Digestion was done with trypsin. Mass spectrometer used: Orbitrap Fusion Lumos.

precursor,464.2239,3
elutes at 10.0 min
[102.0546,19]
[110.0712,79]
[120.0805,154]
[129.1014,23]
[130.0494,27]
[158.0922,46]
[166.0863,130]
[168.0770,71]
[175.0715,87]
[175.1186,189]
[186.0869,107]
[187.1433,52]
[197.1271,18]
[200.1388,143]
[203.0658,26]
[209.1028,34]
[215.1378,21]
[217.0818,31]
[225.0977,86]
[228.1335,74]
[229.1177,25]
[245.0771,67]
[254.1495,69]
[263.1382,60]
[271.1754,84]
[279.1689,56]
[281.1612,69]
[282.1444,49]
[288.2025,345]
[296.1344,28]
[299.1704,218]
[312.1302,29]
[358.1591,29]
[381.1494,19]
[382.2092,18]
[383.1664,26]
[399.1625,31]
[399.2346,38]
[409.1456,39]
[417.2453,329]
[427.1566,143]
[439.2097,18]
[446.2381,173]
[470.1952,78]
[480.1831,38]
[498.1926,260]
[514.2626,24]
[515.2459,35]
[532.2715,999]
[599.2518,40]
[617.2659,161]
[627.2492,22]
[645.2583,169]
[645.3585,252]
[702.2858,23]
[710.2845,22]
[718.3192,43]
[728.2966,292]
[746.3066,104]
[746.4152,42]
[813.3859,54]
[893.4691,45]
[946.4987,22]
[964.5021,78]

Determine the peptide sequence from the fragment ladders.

The precursor m/z of 464.2239 at charge 3+ translates to a neutral mass of 1389.650 Da.

Starting from water plus a proton (19.018), the y series reads from the C-terminus:
y1 175.1186: +156.1008 = R
y2 288.2025: +113.0839 = L/I
y3 417.2453: +129.0428 = E
y4 532.2715: +115.0262 = D
y5 645.3585: +113.0870 = L/I
y7 893.4691: +248.1106 = tentatively F + T, order unknown
y8 964.5021: +71.0330 = A
Spacing between the final y ion and MH+: 426.16 = residues not identified by this step

b ladder, starting at 1.007 for a proton, read from the N-terminus:
b2 203.0658: +202.0585 = tentatively A + M, or D + S, order unknown
b4 427.1566: +224.0908 = tentatively H + S, order unknown
b5 498.1926: +71.0360 = A
b6 645.2583: +147.0657 = F
b7 746.3066: +101.0483 = T

Reading, N- to C-terminus: {202.0585}{224.0908}AFTLDELR (unresolved stretches are given as masses). I and L are not distinguished.

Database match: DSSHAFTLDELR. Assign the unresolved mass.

DS accounts for the 202.0585 gap (calc. 202.059).
SH accounts for the 224.0908 gap (calc. 224.091).
The whole peptide comes to 1389.652 Da, against 1389.650 measured.

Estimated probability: 0.99
Marked peaks:
| m/z | ion |
|---|---|
| 102.05 | imm E |
| 110.07 | imm H |
| 120.08 | imm F |
| 158.09 | y1-17 |
| 175.07 | a2 |
| 175.12 | y1 |
| 187.14 | internal-TL-28 |
| 197.13 | internal-TL-18 |
| 203.07 | b2 |
| 209.10 | internal-HA |
| 215.14 | internal-TL |
| 217.08 | internal-DE-28 |
| 225.10 | internal-SH |
| 229.12 | internal-LD |
| 245.08 | internal-DE |
| 271.18 | y2-17 |
| 288.20 | y2 |
| 296.13 | internal-SHA |
| 312.13 | internal-SSH |
| 358.16 | internal-LDE |
| 383.17 | internal-SSHA |
| 399.16 | a4 |
| 399.23 | y3-18 |
| 409.15 | b4-18 |
| 417.25 | y3 |
| 427.16 | b4 |
| 470.20 | a5 |
| 480.18 | b5-18 |
| 498.19 | b5 |
| 514.26 | y4-18 |
| 515.25 | y4-17 |
| 532.27 | y4 |
| 617.27 | a6 |
| 627.25 | b6-18 |
| 645.26 | b6 |
| 645.36 | y5 |
| 718.32 | a7 |
| 728.30 | b7-18 |
| 746.31 | b7 |
| 893.47 | y7 |
| 946.50 | y8-18 |
| 964.50 | y8 |